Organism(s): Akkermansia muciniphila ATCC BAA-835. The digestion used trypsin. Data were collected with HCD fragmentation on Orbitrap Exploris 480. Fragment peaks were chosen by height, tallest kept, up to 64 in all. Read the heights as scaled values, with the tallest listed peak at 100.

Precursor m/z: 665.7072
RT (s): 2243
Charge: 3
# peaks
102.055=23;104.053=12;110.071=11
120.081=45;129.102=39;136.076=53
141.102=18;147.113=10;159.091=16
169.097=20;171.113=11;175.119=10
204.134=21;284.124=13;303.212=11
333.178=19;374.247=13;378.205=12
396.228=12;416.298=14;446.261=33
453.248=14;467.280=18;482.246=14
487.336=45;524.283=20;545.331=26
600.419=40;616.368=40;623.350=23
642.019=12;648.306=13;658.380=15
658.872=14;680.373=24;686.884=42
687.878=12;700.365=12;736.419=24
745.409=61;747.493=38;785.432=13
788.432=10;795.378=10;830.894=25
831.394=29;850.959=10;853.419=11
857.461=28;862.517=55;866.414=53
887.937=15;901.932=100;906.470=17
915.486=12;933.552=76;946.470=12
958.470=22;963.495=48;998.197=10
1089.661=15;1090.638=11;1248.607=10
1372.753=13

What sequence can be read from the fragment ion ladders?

A precursor at m/z 665.7072 with charge 3+ means a neutral mass of 1994.100 Da.

y series, reading in from the C-terminus, initial value water plus a proton (19.018):
y1 147.113: +128.095 = K
y2 303.212: +156.099 = R
y3 416.298: +113.086 = L/I
y4 487.336: +71.038 = A
y5 600.419: +113.083 = L/I
y6 747.493: +147.074 = F
y7 862.517: +115.024 = D
y8 933.552: +71.035 = A
y(n) 1372.753: +439.201 = a gap of unknown composition
From the last y ion to the whole peptide (MH+): 622.35 = a gap of unknown composition

b ions in order from the N-terminus, measured from a proton (1.007):
b2 169.097: +168.090 = a gap that could be A + P
b4 396.228: +227.131 = a gap that could be A + R, or L/I + N, or Q + V
b5 524.283: +128.055 = Q
b6 623.350: +99.067 = V
b7 680.373: +57.023 = G
b9 906.470: +226.097 = a gap that could be E + P
b10 963.495: +57.025 = G

Across the two ladders, b 963.495 to the complement of y 933.552: 99.07 = V

Partial sequence: [gap 168.090][gap 227.131]QVG[gap 226.097]GVADFLALRK. L is written for L/I.

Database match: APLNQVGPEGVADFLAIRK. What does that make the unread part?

168.090: AP, 168.090 by calculation
227.131: LN, 227.127 by calculation
226.097: PE, 226.095 by calculation
The whole peptide comes to 1994.095 Da, against 1994.100 measured.

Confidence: very strong, 99%
Peaks accounted for: 102.055 [E immonium] | 120.081 [F immonium] | 129.102 [y1-H2O] | 141.102 [a2] | 147.113 [y1] | 169.097 [b2] | 171.113 [internal VA] | 284.124 [internal GPE] | 303.212 [y2] | 374.247 [y6++] | 396.228 [b4] | 416.298 [y3] | 453.248 [internal PLNQ] | 467.280 [y8++] | 487.336 [y4] | 524.283 [b5] | 545.331 [y10++] | 600.419 [y5] | 623.350 [b6] | 658.380 [y12++] | 680.373 [b7] | 686.884 [y13++] | 736.419 [y14++] | 747.493 [y6] | 857.461 [y16++] | 862.517 [y7] | 906.470 [b9] | 933.552 [y8] | 946.470 [b10-NH3] | 963.495 [b10] | 1248.607 [b13] | 1372.753 [y13]
Apparently also in the isolation window: KKAEGEGMEMVGRGEAAAIEAVLEGK, charge 4, m/z 665.84; its peaks: 204.134 [y2] | 333.178 [y3] | 446.261 [y4] | 616.368 [y6] | 700.365 [b7] | 745.409 [y7]